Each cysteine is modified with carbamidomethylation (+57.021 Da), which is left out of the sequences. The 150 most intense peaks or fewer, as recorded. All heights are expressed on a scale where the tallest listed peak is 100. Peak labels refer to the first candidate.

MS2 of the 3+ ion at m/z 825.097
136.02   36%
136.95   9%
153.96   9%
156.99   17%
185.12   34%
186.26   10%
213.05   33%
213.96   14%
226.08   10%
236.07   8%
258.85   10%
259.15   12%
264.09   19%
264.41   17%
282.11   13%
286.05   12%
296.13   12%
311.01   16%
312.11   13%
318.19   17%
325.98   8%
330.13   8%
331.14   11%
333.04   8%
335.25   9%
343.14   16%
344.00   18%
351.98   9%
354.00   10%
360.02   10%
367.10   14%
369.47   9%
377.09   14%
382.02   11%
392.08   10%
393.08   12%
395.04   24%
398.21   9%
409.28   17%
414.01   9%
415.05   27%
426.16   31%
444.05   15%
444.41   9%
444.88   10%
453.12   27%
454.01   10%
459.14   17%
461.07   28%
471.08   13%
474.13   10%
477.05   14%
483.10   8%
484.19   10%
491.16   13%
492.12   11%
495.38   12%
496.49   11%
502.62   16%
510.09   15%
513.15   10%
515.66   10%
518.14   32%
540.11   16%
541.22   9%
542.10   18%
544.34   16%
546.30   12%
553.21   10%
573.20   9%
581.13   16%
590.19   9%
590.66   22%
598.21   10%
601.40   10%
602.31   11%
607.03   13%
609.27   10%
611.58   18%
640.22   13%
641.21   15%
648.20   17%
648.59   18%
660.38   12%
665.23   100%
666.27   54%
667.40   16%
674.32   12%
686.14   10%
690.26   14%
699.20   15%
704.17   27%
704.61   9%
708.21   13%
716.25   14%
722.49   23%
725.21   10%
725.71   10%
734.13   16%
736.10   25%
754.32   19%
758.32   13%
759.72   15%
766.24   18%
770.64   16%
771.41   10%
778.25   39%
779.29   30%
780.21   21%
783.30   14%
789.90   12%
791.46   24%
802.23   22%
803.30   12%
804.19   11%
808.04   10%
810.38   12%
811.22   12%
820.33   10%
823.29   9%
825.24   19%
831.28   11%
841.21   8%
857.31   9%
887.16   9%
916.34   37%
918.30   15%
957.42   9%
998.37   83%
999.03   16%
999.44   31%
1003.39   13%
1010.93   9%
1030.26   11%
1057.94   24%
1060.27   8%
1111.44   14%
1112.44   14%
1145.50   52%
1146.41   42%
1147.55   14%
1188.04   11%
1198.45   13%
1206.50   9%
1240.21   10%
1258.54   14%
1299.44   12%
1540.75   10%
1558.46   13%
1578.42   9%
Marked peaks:
m/z 360.02: y3 +QGR
m/z 461.07: y4 +T
m/z 518.14: y5 +G
m/z 665.23: y6 +F
m/z 778.25: y7 +L
m/z 998.37: y9 +GY
m/z 1145.50: y10 +F
m/z 1258.54: y11 +I
m/z 213.05: b2 +VI
m/z 491.16: b4 +YD
m/z 802.23: b7 +PTL
m/z 916.34: b8 +N
m/z 156.99: y1-H2O
m/z 444.05: y4-NH3
m/z 648.20: y6-NH3
m/z 185.12: a2
m/z 136.02: imm. Y
m/z 666.27: y6 M+1
m/z 803.30: b7 M+1
m/z 1146.41: y10 M+1
Putative IDs:
#1 VIYDPTLNPTTIFGYLFGTQGR (very high)
Modifications: none
Elemental formula: C116H173N27O33
Calculated mass: 2472.2689 Da
Intensity explained: 28%
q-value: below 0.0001
From protein: Photosystem antenna protein-like (Tery_2484, Q111Y2)
Position in protein: 173-194
Observed mass: 2472.269 Da
Order not shown by the fragments: V1-I2, Y3-D4, P5-L7, P9-T11, G14-Y15, Q20-R22

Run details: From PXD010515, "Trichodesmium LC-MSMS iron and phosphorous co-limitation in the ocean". The sample derives from Trichodesmium erythraeum IMS101. Sample conditions: strain: IMS101. The sample was digested using trypsin. The instrument used was Orbitrap Fusion. MS2 resolution: low (0.5 m/z tolerance).